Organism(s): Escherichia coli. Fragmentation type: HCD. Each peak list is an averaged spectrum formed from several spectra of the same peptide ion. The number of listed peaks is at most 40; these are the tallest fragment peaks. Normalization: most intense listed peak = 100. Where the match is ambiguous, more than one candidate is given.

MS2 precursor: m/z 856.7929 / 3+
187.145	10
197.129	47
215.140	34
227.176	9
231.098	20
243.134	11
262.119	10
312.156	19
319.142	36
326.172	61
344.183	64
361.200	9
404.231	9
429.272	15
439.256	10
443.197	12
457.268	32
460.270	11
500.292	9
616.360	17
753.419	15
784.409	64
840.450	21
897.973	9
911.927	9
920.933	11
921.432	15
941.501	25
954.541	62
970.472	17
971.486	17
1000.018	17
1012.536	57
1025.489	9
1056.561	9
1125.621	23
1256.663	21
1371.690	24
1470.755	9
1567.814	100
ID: ITEILGFNLPVDMIATSHGVVWR (confidence 99%)
Theoretical neutral mass: 2567.3570 Da | Share of listed intensity explained: 84% | Backbone bonds with an ion: 17 of 22 | From protein: Anaerobic nitric oxide reductase flavorubredoxin (norV, Q46877) | Location: 210-232 | Species: Escherichia coli
Fragment matches: 187.145 (a2), 197.129 (b2-H2O), 215.140 (b2), 227.176 (int(IL)), 231.098 (int(TE)), 243.134 (int(EI)), 262.119 (int(FN)), 312.156 (int(PVD)), 319.142 (int(GFN)), 326.172 (b3-H2O), 344.183 (b3), 361.200 (y2), 429.272 (a4), 439.256 (b4-H2O), 443.197 (int(PVDM)), 457.268 (b4), 460.270 (y3), 616.360 (y5), 753.419 (y6), 784.409 (y14(2+)), 840.450 (y7), 897.973 (y16(2+)), 941.501 (y8), 1000.018 (y18(2+)), 1012.536 (y9), 1056.561 (y19(2+)), 1125.621 (y10), 1256.663 (y11), 1371.690 (y12), 1470.755 (y13), 1567.814 (y14)